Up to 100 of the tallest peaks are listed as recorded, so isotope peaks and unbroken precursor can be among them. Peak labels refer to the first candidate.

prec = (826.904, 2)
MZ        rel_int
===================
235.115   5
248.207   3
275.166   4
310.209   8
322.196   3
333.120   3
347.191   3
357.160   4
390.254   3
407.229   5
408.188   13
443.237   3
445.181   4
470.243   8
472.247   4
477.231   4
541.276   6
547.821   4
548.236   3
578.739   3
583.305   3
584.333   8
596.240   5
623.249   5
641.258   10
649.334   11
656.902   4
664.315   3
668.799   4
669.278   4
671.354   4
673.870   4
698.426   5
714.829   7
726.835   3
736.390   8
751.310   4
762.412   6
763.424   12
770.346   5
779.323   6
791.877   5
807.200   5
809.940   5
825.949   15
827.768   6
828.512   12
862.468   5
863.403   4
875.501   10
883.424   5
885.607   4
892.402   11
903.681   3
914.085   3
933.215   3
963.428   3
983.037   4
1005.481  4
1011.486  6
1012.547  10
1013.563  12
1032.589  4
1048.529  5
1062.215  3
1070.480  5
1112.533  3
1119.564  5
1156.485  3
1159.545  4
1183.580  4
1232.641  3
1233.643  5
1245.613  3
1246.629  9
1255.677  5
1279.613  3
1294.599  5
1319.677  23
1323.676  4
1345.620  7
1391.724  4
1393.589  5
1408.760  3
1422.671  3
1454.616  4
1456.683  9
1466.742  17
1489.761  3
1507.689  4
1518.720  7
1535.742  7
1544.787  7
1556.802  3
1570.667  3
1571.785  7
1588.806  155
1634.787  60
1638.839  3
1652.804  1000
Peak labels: 408.188 is y4 | 623.249 is b6-H2O | 641.258 is b6 | 649.334 is y6 | 762.412 is y7 | 875.501 is y8 | 1232.641 is y11 | 1255.677 is y12-CH4SO | 1319.677 is y12 | 1466.742 is y13 | 1652.804 is prec
Assignment: GEFSGYHLLLQGM[Oxidation]GK, 90%
Modifications: oxidation on M13 | Formula: C74H113N19O22S | Intensity explained: 63% | Bonds covered: 8 of 14 | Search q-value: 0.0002 | Organism: Mus musculus | Stretches of unproven order: G1-E2, G5-Y6, L10-Q11, G12-K15

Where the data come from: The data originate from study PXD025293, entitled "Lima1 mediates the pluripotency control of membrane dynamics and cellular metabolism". Sample origin: Mus musculus. The sample: treatment: proximity-dependent biotinylation of Lima1 interactors; extract: anti-biotin antibody enrichment of biotinylated peptides. Proteolysis: trypsin. Data were collected on timsTOF Pro. Peaks come from MaxQuant's processed lists, in which most multiply charged fragments are given as 1+.